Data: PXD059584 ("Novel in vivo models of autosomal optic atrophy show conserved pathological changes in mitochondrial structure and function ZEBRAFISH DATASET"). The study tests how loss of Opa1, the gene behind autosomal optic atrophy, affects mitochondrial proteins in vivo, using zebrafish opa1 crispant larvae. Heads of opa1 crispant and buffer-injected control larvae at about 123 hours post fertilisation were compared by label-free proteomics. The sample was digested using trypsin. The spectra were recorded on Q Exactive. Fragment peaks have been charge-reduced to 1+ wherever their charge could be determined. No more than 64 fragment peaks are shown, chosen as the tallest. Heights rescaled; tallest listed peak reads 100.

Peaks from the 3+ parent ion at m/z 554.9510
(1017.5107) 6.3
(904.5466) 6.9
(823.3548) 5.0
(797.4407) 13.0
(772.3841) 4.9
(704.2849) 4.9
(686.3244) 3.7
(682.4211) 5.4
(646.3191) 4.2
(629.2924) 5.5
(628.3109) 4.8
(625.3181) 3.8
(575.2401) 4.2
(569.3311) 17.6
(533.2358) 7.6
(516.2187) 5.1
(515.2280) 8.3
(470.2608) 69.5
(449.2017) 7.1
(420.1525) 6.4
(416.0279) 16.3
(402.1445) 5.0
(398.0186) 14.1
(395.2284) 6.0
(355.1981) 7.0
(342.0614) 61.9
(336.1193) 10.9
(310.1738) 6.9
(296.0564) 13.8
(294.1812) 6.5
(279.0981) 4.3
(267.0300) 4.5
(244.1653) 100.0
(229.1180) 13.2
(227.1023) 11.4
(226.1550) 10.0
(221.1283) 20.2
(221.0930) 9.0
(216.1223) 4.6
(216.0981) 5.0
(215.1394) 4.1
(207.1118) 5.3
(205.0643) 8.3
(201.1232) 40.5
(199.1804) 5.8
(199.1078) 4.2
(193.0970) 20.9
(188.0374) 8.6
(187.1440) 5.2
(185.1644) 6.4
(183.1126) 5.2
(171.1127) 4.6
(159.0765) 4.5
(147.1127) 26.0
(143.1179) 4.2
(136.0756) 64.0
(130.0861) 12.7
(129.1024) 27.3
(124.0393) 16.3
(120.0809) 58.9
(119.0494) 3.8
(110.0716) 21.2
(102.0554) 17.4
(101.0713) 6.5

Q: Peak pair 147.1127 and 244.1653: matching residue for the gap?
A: The interval measures 97.0526 and matches proline (P), residue mass 97.0528.

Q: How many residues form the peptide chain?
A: Number of residues: 15.

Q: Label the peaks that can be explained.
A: y1 +K 147.1127, y2 +P 244.1653, y4 +PE 470.2608, y5 +V 569.3311, y6 +L 682.4211, y7 +D 797.4407, y9 +GY 1017.5107, b2 +GM[+15.9949] 205.0643, b4 +NT 420.1525, b5 +L 533.2358, b6 +I 646.3191, y1-H2O 129.1024, y1-NH3 130.0861, y2-H2O 226.1550, y3-H2O 355.1981, b4-H2O 402.1445, b5-H2O 515.2280, b5-NH3 516.2187, b6-H2O 628.3109, b6-NH3 629.2924, b7-NH3 686.3244, internal-IG-CO 143.1179, internal-IG 171.1127, internal-TL-CO 187.1440, internal-GY-CO 193.0970, internal-PE-CO 199.1078, internal-DL-CO 201.1232, internal-TL 215.1394, internal-NT 216.0981, internal-GY 221.0930, internal-PE 227.1023, internal-DL 229.1180, internal-YD 279.0981, internal-GYD 336.1193, internal-IGYD 449.2017, immonium E 102.0554, immonium Y 136.0756

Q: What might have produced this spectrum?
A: {"GM[+15.9949]NTLIGYDLVPEPK": 0.99}

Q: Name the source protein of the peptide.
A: Cytochrome c oxidase subunit 5A, mitochondrial (cox5aa, Q4VBU7), residues 64 to 78; the same sequence is also encoded elsewhere (other genes: 1).